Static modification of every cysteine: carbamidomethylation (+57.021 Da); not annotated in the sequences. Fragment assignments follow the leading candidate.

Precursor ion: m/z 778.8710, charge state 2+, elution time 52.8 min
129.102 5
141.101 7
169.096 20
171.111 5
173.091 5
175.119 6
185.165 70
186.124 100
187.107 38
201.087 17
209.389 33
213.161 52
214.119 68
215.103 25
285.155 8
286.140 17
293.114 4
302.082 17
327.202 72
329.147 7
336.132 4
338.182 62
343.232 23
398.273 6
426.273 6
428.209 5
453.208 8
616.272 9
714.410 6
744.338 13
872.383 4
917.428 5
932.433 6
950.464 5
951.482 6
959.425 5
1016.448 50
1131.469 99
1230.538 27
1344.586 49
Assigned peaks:
mz,ion
175.119,y_1
338.182,y_2
453.208,y_3
616.272,y_4
744.338,y_5
872.383,y_6
959.425,y_7
1016.448,y_8
1131.469,y_9
1230.538,y_10
1344.586,y_11
213.161,b_2
327.202,b_3
426.273,b_4
185.165,a_2
398.273,a_4
186.124,internal-VN-CO
187.107,internal-VD-CO
214.119,internal-VN
215.103,internal-VD
329.147,internal-NVD
Best match: IVNVDGSQQYDYR (99%)
Calculated mass: 1555.7267 Da
Error: +0.5 ppm
Explained intensity: 80%
Backbone bonds with an ion: 11 of 12
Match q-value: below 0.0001
Protein match: Glycosyl transferase family 2 (BSQ49_04345, A0A3S6QX95)
Protein's organism: Liquorilactobacillus hordei
Neutral mass: 1555.727 Da
Residues the ladder does not order: I1-V2

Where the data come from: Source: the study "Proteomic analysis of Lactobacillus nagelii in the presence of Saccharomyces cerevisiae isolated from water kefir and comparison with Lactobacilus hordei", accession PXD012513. Sample conditions: organism: Liquorilactobacillus hordei; strain: TMW 1.1822; material: whole culture cells; treatment: none (single culture); time: 10 hour; medium: water kefir medium. The digesting enzyme was trypsin. Mass spectrometer Q Exactive HF, fragmentation HCD.